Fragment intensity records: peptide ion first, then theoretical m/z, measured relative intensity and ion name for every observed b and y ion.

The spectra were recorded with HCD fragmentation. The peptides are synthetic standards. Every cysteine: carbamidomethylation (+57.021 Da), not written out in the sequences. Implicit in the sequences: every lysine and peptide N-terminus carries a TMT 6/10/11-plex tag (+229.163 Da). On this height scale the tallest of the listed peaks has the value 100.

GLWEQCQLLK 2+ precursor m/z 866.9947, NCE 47
287.192 100 b1+ / 376.276 50 y1+ / 400.276 79 b2+ / 489.360 22 y2+ / 586.355 40 b3+ /
602.444 11 y3+ / 715.398 42 b4+ / 730.502 3 y4+ / 843.456 18 b5+ / 890.533 3 y5+ /
1003.487 7 b6+ / 1131.545 5 b7+

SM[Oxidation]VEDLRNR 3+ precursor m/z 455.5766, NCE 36
175.119 5 y1+ / 223.135 1 y3++ / 279.677 100 y4++ / 289.162 4 y2+ / 317.202 4 b1+ /
337.191 5 y5++ / 451.246 2 y7++ / 464.238 4 b2+ / 563.306 2 b3+ / 807.376 3 b5+

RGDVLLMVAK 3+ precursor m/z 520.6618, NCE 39
273.694 1 y3++ / 279.664 92 b3++ / 329.198 27 b4++ / 376.276 38 y1+ / 385.740 67 b5++ /
442.282 81 b6++ / 443.293 6 b2+ / 447.313 100 y2+ / 507.802 34 b7++ / 546.381 49 y3+ /
557.336 7 b8++ / 558.320 10 b3+ / 592.855 2 b9++ / 657.388 8 b4+ / 677.422 27 y4+ /
770.472 17 b5+ / 790.506 6 y5+ / 883.556 13 b6+ / 1002.658 1 y7+ / 1014.597 6 b7+

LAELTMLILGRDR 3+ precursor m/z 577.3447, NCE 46
175.119 100 y1+ / 290.146 10 y2+ / 308.680 9 y5++ / 343.254 34 b1+ / 365.222 5 y6++ /
414.291 28 b2+ / 421.764 7 y7++ / 503.268 8 y4+ / 543.334 83 b3+ / 616.353 16 y5+ /
656.418 42 b4+ / 757.466 54 b5+ / 888.506 17 b6+

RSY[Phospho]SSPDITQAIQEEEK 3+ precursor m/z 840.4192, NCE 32
376.276 32 y1+ / 386.271 2 b1+ / 445.702 3 b5++ / 446.235 4 y5++ / 505.318 24 y2+ /
551.742 70 b7++ / 608.284 27 b8++ / 634.361 34 y3+ / 652.848 1 y9++ / 658.808 15 b9++ /
722.837 59 b10++ / 758.356 100 b11++ / 763.404 48 y4+ / 803.365 2 b4+ / 814.898 23 b12++ /
878.927 14 b13++ / 890.397 6 b5+ / 891.462 56 y5+ / 902.462 1 y14++ / 943.448 7 b14++ /
1004.546 26 y6+ / 1007.970 4 b15++ / 1072.491 2 b16++ / 1075.583 18 y7+ / 1102.477 14 b7+ /
1203.642 4 y8+ / 1215.561 8 b8+ / 1316.609 2 b9+ / 1417.774 3 y10+ / 1444.667 2 b10+ /
1515.704 4 b11+ / 1628.788 3 b12+

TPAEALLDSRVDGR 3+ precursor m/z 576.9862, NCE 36
175.119 7 y1+ / 232.140 83 y2+ / 331.218 23 b1+ / 345.188 100 y6++ / 347.167 3 y3+ /
402.702 3 y7++ / 446.236 5 y4+ / 459.244 5 y8++ / 499.308 5 b3+ / 551.304 9 y10++ /
615.826 1 y11++ / 628.350 21 b4+ / 642.361 3 b10++ / 651.344 2 y12++ / 689.369 4 y6+ /
699.387 25 b5+ / 699.870 31 y13++ / 749.409 59 b12++ / 777.920 4 b13++ / 804.396 1 y7+ /
812.472 15 b6+ / 917.480 1 y8+ / 925.556 3 b7+ / 1040.583 29 b8+